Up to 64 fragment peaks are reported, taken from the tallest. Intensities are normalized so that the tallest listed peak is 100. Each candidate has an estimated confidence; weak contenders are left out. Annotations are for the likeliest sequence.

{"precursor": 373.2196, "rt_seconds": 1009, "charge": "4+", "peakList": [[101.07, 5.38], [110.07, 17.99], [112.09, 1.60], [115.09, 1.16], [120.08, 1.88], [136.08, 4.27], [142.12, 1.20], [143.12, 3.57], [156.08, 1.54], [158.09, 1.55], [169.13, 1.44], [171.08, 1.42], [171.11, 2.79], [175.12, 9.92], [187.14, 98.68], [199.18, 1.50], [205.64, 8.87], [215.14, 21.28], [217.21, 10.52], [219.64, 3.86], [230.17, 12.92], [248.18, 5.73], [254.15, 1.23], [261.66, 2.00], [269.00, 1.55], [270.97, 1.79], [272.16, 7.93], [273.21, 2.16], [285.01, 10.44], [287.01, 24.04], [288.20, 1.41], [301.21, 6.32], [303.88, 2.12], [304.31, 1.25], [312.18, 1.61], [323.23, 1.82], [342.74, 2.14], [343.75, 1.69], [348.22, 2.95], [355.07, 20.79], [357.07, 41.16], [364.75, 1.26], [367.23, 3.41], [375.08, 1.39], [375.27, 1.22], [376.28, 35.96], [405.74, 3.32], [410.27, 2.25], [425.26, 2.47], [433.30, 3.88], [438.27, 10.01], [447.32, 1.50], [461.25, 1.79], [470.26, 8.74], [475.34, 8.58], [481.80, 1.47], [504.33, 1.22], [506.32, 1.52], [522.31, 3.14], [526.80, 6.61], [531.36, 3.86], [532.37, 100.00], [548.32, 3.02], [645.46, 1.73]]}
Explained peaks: 175.12 y1; 348.22 y3 2+; 405.74 y4 2+; 470.26 y5 2+; 526.80 y6 2+; 301.21 b1; 438.27 b2; 219.64 b2 2+; 158.09 y1-NH3; 461.25 y5-H2O 2+; 273.21 a1; 410.27 a2; 110.07 Imm-H; 112.09 Imm-R-NH3; 136.08 Imm-Y; 230.17 cleaved tag
Top candidate: [+229.1629]-AHLEDK[+229.1629]YR
P(correct): 90%
Theoretical neutral mass: 1488.8455 Da | Mass error: +2.6 ppm | Explained intensity: 17% | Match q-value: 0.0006 | Precursor neutral mass: 1488.849 Da

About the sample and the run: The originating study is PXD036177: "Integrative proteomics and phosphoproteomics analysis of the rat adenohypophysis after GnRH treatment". The biological material was derived from Rattus norvegicus. The sample: material: adenohypophysis; multiplexed conditions: negative control and GnRH (gonadorelin) treated. Digestion protease: trypsin. Instrument: Q Exactive HF, HCD.